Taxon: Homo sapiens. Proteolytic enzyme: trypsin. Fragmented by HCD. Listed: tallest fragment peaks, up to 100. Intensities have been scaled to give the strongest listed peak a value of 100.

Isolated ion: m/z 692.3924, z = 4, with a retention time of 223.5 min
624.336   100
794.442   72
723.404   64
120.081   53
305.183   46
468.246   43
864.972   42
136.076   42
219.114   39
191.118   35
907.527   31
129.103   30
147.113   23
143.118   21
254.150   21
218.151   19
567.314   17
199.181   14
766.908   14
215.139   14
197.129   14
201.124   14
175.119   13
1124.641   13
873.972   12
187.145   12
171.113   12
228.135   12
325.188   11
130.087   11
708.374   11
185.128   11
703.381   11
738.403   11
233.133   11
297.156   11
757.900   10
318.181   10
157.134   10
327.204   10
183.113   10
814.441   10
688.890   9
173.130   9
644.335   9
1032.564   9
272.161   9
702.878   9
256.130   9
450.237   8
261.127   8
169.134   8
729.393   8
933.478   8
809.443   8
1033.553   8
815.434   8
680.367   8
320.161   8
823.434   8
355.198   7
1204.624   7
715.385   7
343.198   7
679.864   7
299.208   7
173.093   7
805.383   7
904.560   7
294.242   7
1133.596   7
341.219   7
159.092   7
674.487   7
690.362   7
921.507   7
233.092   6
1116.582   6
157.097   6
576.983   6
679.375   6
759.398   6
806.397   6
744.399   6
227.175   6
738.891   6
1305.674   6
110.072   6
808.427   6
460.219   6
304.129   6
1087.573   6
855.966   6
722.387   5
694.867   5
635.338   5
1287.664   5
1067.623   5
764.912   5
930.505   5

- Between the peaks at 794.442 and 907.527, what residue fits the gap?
  The difference is 113.085, which corresponds to leucine or isoleucine (L/I), residue mass 113.084.

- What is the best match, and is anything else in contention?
  AFVTDRDKVTATVAGLTLLAVGVYSAK [near certain, 99%]

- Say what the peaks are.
  120.081 [imm F], 129.103 [y1-H2O], 130.087 [y1-NH3], 136.076 [imm Y], 143.118 [int. VA-CO], 147.113 [y1], 157.097 [int. VG], 157.134 [int. LA-CO], 171.113 [int. VA], 173.093 [int. TA], 185.128 [int. LA], 187.145 [int. LT-CO], 191.118 [a2], 197.129 [int. LT-H2O], 199.181 [int. LL-CO], 201.124 [y2-NH3], 215.139 [int. LT], 218.151 [y2], 219.114 [b2], 227.175 [int. LL], 228.135 [int. VAG], 254.150 [int. VTA-H2O], 272.161 [int. VTA], 305.183 [y3], 318.181 [b3], 320.161 [int. GVY], 327.204 [int. AVGV], 341.219 [int. VAGL], 343.198 [int. DKV], 450.237 [y4-H2O], 468.246 [y4], 567.314 [y5], 624.336 [y6], 644.335 [b12-H2O²⁺], 690.362 [b6], 702.878 [b13²⁺], 703.381 [b13²⁺+i], 723.404 [y7], 729.393 [b14-H2O²⁺], 738.403 [b14²⁺], 757.900 [b15-H2O²⁺], 766.908 [b15²⁺], 794.442 [y8], 805.383 [b7], 814.441 [b16-H2O²⁺], 864.972 [b17-H2O²⁺], 873.972 [b17²⁺], 907.527 [y9], 921.507 [b18-H2O²⁺], 930.505 [b18²⁺], 933.478 [b8], 1116.582 [b10-NH3], 1133.596 [b10], 1204.624 [b11], 1287.664 [b12-H2O], 1305.674 [b12]

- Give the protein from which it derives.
  ATPase family AAA domain-containing protein 3B (ATAD3B, Q5T9A4), residues 239 to 265 (not unique: other genes encoding it, 1).